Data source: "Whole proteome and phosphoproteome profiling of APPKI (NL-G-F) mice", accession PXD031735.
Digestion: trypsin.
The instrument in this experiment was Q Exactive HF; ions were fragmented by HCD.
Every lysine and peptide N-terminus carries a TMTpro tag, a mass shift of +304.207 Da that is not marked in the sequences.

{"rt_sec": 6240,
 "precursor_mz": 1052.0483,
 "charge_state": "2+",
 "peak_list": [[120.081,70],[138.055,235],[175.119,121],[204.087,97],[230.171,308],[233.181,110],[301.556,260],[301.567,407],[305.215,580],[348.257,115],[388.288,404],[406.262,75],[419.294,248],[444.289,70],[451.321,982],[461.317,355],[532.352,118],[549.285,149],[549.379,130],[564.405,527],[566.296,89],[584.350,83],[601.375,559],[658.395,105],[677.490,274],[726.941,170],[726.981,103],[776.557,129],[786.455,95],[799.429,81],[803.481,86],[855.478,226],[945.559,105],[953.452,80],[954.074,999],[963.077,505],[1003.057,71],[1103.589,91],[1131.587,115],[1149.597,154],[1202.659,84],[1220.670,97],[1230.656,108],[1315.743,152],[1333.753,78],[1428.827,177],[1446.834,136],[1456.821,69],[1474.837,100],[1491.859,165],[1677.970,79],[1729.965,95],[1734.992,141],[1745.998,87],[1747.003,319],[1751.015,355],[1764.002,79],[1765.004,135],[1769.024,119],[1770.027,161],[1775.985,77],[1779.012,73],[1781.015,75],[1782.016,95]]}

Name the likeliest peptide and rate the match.
1. RAS[+79.9663]GQS[+79.9663]FEVILK (prob. 99%)

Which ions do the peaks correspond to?
Imm-F = 120.081, tag ion = 305.215, y1 = 451.321, b1 = 461.317, b2 = 532.352, y2 = 564.405, b3-H3PO4 = 601.375, b4-H3PO4 = 658.395, y3 = 677.490, y4 = 776.557, b5-H3PO4 = 786.455, b6-H3PO4 = 953.452, precursor-H3PO4^2 = 1003.057

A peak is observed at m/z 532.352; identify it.
What appears at m/z 532.352 is b2, namely the first 2 residues (RA), charge 1+.

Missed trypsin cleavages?
1 found, after R1.

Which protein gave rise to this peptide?
Stathmin-3 (Stmn3, O70166), residues 48 to 59.

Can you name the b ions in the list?
b1 and b2.